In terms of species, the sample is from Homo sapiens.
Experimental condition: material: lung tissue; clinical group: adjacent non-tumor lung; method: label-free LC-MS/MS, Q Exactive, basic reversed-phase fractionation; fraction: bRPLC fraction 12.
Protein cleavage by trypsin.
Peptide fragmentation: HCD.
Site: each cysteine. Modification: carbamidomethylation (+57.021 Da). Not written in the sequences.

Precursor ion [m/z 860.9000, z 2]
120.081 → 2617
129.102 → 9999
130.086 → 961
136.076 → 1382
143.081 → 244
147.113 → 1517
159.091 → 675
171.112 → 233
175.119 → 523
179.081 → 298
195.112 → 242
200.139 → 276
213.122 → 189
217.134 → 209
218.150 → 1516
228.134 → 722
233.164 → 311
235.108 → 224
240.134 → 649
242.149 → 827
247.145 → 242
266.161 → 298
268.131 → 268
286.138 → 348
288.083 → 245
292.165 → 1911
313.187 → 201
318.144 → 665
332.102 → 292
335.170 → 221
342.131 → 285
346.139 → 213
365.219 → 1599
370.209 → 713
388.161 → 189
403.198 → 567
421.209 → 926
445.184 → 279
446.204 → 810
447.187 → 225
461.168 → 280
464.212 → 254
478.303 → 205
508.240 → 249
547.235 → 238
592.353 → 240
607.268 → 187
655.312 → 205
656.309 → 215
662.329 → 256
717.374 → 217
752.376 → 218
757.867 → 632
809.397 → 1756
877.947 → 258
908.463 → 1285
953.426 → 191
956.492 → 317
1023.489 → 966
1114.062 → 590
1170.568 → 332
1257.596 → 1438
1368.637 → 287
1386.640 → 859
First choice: [Carbamyl]-YKESFDVGCNLFAK
Conf.: 0.99
Modified residues: carbamylation on the N-terminus
Mass error: -4.2 ppm
Explained intensity: 70%
Bonds covered: 13 of 13
Protein match: Chloride intracellular channel protein 2 (CLIC2, O15247)
Position in protein: 106-119
Species: Homo sapiens
Peaks accounted for: [(147.11, "y1"), (218.15, "y2"), (365.22, "y3"), (478.30, "y4"), (592.35, "y5"), (752.38, "y6"), (809.40, "y7"), (908.46, "y8"), (1023.49, "y9"), (1170.57, "y10"), (1257.60, "y11"), (1386.64, "y12"), (757.87, "y13^2"), (335.17, "b2"), (464.21, "b3"), (129.10, "y1-H2O"), (130.09, "y1-NH3"), (200.14, "y2-H2O"), (1368.64, "y12-H2O"), (318.14, "b2-NH3"), (446.20, "b3-H2O"), (447.19, "b3-NH3"), (179.08, "a1"), (228.13, "internal NL"), (235.11, "internal SF"), (332.10, "internal GCN"), (445.18, "internal GCNL"), (120.08, "immonium F"), (136.08, "immonium Y")]